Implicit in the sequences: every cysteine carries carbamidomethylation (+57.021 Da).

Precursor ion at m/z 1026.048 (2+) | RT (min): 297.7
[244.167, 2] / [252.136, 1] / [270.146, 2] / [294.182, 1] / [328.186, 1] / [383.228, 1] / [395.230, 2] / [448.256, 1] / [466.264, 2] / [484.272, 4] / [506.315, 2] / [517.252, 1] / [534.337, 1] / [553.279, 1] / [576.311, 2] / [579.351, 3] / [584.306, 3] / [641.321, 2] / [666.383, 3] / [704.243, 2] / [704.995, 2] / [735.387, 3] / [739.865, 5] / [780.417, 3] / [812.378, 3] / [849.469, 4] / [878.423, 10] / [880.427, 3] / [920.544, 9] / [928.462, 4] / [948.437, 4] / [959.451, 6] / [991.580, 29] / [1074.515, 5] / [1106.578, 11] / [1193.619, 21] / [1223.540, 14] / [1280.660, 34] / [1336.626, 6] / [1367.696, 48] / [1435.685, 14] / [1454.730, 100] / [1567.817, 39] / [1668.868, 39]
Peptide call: APTLTLSSSSDAGPFLAIFR - near certain
Molecular formula: C93H147N23O29 | Calculated mass: 2050.0735 Da | Bond coverage: 11 of 19 | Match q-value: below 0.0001 | Protein: Phosphatidylethanolamine-binding protein (BN1205_083915, V4ZJE8) | Position in protein: 233-252 | Taxon: Toxoplasma gondii | Order taken from the database: A1-T3, G13-L16, A17-R20
Explained peaks:
252.136 → b3-18
270.146 → b3
383.228 → b4
466.264 → b5-18
484.272 → b5
506.315 → y4
579.351 → b6-18
666.383 → b7-18
920.544 → y8
991.580 → y9
1106.578 → y10
1193.619 → y11
1280.660 → y12
1367.696 → y13
1454.730 → y14
1567.817 → y15
1668.868 → y16

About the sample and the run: Species in the dataset: Homo sapiens and Toxoplasma gondii RH. The sample: strain: RH AP2XII-1 mAID / AP2XI-2 mAID; material: infected human foreskin fibroblast cells; genotype: AP2XII-1 and AP2XI-2 conditional double knockdown (auxin-inducible degron); treatment: indole-3-acetic acid (AP2 depletion); time: 48 h; medium: DMEM with 10% fetal bovine serum. Digestion enzyme: trypsin. Data were collected on Q Exactive HF.